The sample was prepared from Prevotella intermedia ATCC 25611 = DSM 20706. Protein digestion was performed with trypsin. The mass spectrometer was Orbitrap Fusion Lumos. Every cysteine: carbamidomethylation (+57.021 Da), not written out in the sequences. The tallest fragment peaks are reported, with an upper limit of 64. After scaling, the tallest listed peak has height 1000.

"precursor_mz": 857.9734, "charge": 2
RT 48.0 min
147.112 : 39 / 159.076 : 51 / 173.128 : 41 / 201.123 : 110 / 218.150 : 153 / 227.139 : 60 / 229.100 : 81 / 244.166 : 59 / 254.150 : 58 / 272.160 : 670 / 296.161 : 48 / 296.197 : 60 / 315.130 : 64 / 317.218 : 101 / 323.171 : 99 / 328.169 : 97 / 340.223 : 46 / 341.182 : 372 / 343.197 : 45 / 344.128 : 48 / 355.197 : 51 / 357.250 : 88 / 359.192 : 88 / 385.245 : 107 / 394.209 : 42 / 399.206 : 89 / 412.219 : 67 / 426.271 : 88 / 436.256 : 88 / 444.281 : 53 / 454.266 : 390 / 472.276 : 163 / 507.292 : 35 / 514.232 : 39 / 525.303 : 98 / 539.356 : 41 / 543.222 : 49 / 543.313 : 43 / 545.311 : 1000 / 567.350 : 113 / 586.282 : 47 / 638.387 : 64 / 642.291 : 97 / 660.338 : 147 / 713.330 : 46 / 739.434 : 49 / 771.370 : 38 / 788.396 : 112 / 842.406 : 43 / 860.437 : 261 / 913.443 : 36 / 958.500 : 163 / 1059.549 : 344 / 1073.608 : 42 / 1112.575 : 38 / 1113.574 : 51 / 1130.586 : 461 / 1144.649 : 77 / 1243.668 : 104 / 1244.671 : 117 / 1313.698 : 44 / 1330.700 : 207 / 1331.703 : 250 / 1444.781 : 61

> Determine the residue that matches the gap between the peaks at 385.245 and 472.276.
The two peaks differ by 87.031; this matches serine (S), residue mass 87.032.

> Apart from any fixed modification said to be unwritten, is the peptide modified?
Negative.

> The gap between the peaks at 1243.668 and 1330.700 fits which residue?
Taking the difference yields 87.032, in agreement with serine (S), residue mass 87.032.

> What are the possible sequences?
{"TGIISIATVAQDPMVAK": "almost certain, 99%"}

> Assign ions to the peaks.
mz,ion
545.31,y5
272.16,b3
1130.59,y11
454.27,b5-H2O
1059.55,y10
1331.70,y13 isotope
1330.70,y13
958.50,y9
472.28,b5
218.15,y2
660.34,y6
1244.67,y12 isotope
567.35,b6-H2O
788.40,y7
201.12,y2-NH3
385.25,b4
1243.67,y12
317.22,y3
328.17,int PMV
399.21,int PMVA
357.25,a4
229.10,int PM
315.13,int AQD
638.39,b7-H2O
244.17,a3
254.15,b3-H2O
444.28,a5
1113.57,y11-H2O isotope
159.08,b2
739.43,b8-H2O
344.13,int DPM
343.20,int ATVA
842.41,y8-NH3
147.11,y1
771.37,y7-NH3
1112.58,y11-H2O